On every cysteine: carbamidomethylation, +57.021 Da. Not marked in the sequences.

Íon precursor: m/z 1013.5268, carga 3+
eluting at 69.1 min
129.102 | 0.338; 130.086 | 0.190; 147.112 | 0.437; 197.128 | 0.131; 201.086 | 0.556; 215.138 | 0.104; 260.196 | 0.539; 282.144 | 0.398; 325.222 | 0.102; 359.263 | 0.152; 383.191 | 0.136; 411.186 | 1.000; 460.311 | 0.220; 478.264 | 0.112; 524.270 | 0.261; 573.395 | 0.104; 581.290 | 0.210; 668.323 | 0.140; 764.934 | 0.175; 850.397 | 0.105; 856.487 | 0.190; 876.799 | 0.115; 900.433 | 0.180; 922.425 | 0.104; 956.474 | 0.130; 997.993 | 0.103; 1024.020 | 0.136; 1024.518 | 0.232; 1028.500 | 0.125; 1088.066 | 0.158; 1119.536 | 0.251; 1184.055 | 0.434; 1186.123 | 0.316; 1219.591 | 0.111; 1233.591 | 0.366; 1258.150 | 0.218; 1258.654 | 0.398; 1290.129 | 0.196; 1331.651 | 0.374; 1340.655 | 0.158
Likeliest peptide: [Gln->pyro-Glu]-QVAELGSPVKMEEEIRQQSDEVLTVIK, confident, 99%
Mods: cyclisation to pyroglutamate on the N-terminus
Chemical formula: C131H220N34O46S
Share of listed intensity explained: 87%
Cleavages seen: 15 of 26
From protein: Spondin-1 (SPON1, Q9HCB6)
Protein's organism: Homo sapiens
Precursor neutral mass: 3037.559 Da
Residues the ladder does not order: Q1-A3, P8-V9, M11-E14, I15-D20
Peak assignments:
y1-H2O	129.102
y1-NH3	130.086
y1	147.112
internal PV	197.128
internal AE	201.086
internal LT	215.138
y2	260.196
b3	282.144
internal PVK	325.222
y3	359.263
a4	383.191
b4	411.186
y4	460.311
b5	524.270
y5	573.395
b6	581.290
b7	668.323
y13^2+	764.934
y17^2+	1024.020
y17^2+ iso1	1024.518
y18^2+	1088.066
b20^2+	1119.536
b21^2+	1184.055
y20^2+	1186.123
b22^2+	1233.591
y22^2+	1258.150
y22^2+ iso1	1258.654
b23^2+	1290.129
b24-H2O^2+	1331.651
b24^2+	1340.655

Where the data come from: The sample material stems from Homo sapiens. Sample details: clinical group: histologically normal; time: fetal; material: heart; extract: basic reversed-phase peptide fractionation; method: basic reversed-phase fractionation, LTQ Orbitrap Elite; fraction: 02. Proteolysis was carried out with trypsin. Peptides were fragmented with HCD.